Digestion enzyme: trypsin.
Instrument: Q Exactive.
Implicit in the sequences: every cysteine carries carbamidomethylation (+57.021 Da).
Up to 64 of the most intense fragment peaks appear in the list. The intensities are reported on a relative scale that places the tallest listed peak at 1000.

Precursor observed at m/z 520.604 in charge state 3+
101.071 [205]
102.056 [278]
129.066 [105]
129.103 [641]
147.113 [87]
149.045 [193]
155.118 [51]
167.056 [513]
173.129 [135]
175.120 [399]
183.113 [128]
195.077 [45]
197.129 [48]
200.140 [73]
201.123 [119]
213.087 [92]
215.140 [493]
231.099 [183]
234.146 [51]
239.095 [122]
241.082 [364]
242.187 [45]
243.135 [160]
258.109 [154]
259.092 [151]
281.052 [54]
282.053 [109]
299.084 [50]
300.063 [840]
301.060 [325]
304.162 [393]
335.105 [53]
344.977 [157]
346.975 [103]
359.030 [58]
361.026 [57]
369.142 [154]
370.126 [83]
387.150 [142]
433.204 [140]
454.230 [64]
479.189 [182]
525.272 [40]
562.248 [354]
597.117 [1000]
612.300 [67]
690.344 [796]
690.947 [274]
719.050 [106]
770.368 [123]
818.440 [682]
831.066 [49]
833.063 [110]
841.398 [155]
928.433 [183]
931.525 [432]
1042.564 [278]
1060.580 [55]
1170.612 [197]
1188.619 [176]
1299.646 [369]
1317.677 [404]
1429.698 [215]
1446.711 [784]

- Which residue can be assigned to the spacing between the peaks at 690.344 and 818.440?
  Spacing 128.096 -> lysine (K), residue mass 128.095.

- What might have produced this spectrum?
  IEEEQLKKEEER (99%)

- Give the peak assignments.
  175.120 = y1, 304.162 = y2, 433.204 = y3, 562.248 = y4, 690.344 = y5, 818.440 = y6, 931.525 = y7, 1188.619 = y9, 1317.677 = y10, 1446.711 = y11, 243.135 = b2, 1042.564 = y8-NH3, 1170.612 = y9-H2O, 215.140 = a2, 231.099 = internal EE-CO, 241.082 = internal EE-H2O, 242.187 = internal LK, 258.109 = internal EQ, 259.092 = internal EE, 369.142 = internal EEQ-H2O, 387.150 = internal EEQ, 101.071 = imm Q, 102.056 = imm E
Probably mixed in: LSAGTSAGYSK, 2+, precursor 521.27. Ions: 147.113 = y1, 201.123 = b2, 234.146 = y2, 454.230 = y4, 525.272 = y5, 612.300 = y6, 770.368 = y8